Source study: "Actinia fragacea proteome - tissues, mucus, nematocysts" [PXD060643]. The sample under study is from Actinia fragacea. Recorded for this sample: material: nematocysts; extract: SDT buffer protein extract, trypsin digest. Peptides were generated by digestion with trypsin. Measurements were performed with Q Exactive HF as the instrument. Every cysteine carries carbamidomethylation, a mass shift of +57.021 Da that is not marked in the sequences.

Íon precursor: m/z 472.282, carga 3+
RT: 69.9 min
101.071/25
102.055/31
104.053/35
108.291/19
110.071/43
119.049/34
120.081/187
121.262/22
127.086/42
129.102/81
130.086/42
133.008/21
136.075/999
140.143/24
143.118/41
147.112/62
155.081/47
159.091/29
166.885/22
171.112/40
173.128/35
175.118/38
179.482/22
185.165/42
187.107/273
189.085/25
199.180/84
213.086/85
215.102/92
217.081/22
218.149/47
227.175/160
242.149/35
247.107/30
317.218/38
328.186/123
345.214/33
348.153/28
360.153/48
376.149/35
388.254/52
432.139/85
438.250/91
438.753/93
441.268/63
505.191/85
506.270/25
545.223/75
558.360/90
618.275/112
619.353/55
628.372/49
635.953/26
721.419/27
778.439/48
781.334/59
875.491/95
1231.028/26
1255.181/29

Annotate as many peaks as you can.
127.086 -> internal PG-CO, 129.102 -> y1-H2O, 130.086 -> y1-NH3, 136.075 -> immonium Y, 143.118 -> internal GL-CO, 147.112 -> y1, 155.081 -> internal PG, 171.112 -> internal GL, 187.107 -> a2, 199.180 -> internal II-CO, 215.102 -> b2, 218.149 -> y2, 227.175 -> internal II, 242.149 -> internal GLA, 317.218 -> y3, 328.186 -> b3, 388.254 -> y4, 438.250 -> y9++, 438.753 -> y9++ isotope, 441.268 -> b4, 558.360 -> y6, 721.419 -> y7, 778.439 -> y8, 875.491 -> y9

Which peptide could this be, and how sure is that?
- DVIIVPGYGLAVAK (secure, 99%)

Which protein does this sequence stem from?
NAD(P) transhydrogenase, mitochondrial (LOC116305171, A0A6P8IV90, Actinia tenebrosa), residues 930 to 943.

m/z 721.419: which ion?
Ion: y7. m/z: 721.419. Corresponds to the last 7 residues (YGLAVAK), charge 1+.